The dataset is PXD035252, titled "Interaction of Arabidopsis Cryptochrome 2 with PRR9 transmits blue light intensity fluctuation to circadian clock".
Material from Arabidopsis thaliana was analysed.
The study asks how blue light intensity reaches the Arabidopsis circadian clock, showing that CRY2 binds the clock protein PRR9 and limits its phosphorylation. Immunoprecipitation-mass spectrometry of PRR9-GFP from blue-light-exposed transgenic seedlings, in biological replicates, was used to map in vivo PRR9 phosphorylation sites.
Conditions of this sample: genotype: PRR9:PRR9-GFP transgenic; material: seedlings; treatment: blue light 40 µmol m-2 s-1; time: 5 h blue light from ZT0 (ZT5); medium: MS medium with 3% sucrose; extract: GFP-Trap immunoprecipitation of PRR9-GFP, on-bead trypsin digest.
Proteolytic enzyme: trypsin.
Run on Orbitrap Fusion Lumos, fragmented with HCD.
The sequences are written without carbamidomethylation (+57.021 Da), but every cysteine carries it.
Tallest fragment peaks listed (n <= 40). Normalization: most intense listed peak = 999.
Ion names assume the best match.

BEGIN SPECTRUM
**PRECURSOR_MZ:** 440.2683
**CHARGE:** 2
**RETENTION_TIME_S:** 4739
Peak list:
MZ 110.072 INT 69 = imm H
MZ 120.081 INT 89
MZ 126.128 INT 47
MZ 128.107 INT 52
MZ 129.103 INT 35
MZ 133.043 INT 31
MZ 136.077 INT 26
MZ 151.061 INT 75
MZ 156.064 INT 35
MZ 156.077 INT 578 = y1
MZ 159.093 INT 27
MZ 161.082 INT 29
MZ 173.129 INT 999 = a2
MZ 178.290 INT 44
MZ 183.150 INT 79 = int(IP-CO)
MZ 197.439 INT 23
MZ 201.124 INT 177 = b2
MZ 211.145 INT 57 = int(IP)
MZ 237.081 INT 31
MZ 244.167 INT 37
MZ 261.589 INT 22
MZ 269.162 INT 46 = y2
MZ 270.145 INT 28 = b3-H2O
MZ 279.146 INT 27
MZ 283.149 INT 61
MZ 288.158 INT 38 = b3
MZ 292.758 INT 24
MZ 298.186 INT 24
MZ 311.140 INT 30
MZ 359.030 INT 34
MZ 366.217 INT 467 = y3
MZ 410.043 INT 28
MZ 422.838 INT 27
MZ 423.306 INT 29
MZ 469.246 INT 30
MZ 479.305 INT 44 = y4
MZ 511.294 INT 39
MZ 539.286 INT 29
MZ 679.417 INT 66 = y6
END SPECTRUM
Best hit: SISLIPIH
Estimated probability: 95%
PTMs: none
Calculated monoisotopic mass: 878.5226 Da
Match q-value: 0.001
Observed mass: 878.522 Da
Specificity: one end was not made by the enzyme
Residues the ladder does not order: S1-I2